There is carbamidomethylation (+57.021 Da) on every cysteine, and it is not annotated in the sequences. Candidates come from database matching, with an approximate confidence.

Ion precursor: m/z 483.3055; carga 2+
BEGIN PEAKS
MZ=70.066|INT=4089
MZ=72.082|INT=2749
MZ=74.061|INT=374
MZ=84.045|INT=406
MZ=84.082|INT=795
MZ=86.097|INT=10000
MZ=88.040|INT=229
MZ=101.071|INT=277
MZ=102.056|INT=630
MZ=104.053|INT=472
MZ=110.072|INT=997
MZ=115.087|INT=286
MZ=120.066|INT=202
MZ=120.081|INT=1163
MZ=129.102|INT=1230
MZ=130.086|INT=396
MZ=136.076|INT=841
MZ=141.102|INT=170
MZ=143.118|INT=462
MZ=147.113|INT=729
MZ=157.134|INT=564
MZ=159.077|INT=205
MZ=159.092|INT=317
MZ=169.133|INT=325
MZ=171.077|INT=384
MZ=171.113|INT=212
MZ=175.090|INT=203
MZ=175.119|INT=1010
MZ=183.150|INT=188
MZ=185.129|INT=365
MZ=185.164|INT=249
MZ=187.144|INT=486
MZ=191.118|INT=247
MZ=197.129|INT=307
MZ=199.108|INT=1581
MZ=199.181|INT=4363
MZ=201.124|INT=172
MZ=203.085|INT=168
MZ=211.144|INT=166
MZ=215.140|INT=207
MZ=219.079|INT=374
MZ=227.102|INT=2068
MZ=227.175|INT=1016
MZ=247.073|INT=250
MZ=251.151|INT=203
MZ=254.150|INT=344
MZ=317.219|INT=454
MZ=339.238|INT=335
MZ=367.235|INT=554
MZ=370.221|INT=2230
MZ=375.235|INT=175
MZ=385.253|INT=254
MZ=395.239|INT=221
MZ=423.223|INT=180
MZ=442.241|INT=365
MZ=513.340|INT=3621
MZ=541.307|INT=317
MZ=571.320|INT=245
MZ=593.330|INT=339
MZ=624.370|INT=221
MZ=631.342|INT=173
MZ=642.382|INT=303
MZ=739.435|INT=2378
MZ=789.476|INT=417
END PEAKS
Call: LLPEPVGLK, 99%
Mods: none
Mass error: +0.8 ppm
Bonds covered: 5 of 8
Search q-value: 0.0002
From protein: tRNA (guanine-N(7)-)-methyltransferase (trmB, Q1D096)
Ion assignments: 70.066 is immonium P, 72.082 is immonium V, 84.045 is immonium E-H2O, 84.082 is immonium K-NH3, 86.097 is immonium L/I, 102.056 is immonium E, 129.102 is y1-H2O, 130.086 is y1-NH3, 143.118 is int(GL-CO), 147.113 is y1, 169.133 is int(PV-CO), 171.113 is int(GL), 183.150 is int(LP-CO), 197.129 is int(PV), 199.108 is int(PE-CO), 199.181 is a2, 211.144 is int(LP), 227.102 is int(PE), 227.175 is b2, 254.150 is int(PVG), 317.219 is y3, 367.235 is int(PVGL), 370.221 is y7^2, 423.223 is int(PEPV), 513.340 is y5, 593.330 is int(PEPVGL), 624.370 is y6-H2O, 642.382 is y6, 739.435 is y7

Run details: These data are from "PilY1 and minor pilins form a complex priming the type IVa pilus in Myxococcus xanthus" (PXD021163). The sample comes from Myxococcus xanthus DK 1622. The sample: strain: DK1622 derivative. The protease used was trypsin. Acquisition instrument: Q Exactive.